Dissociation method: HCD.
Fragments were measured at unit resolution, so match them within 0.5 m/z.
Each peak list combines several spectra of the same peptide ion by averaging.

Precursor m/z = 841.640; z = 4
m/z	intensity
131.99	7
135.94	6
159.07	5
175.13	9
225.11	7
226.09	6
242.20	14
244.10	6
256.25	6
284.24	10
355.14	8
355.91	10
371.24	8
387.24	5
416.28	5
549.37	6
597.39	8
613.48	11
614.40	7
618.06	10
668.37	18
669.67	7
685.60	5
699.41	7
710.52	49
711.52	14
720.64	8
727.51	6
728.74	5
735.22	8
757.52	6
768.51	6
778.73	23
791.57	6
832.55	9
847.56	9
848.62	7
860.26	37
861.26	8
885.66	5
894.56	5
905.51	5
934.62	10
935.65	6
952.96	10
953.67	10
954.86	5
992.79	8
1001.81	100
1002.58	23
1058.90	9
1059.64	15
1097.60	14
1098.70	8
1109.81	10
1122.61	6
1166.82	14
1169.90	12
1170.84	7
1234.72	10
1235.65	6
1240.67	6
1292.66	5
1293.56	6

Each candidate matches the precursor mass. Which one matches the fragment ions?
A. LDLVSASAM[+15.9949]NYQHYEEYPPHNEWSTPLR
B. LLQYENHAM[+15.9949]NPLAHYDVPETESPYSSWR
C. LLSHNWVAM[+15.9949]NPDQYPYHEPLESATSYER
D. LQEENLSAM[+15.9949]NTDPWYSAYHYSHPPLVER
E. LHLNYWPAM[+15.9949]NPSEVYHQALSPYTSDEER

Best fit: D
Matched b and y ions by option: 7 for A, 8 for B, 5 for C, 25 for D and 4 for E.

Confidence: very high
Assigned peaks:
  159.07 W immonium
  175.13 y1
  225.11 b2-NH3
  242.20 b2
  355.91 y6++
  371.24 b3
  549.37 y9++
  597.39 b5-NH3
  613.48 y5
  614.40 b5
  618.06 y10++
  668.37 y16+++
  710.52 y6
  711.52 y6 iso1
  727.51 b6
  847.56 y7
  860.26 y14++
  934.62 y8
  935.65 y8 iso1
  952.96 y15++
  992.79 y16-H2O++ or y25-H2O+++
  1001.81 y16++
  1058.90 y17++
  1097.60 y9
  1098.70 y9 iso1
  1109.81 y18++
  1166.82 y19++
  1234.72 y10
  1235.65 y10 iso1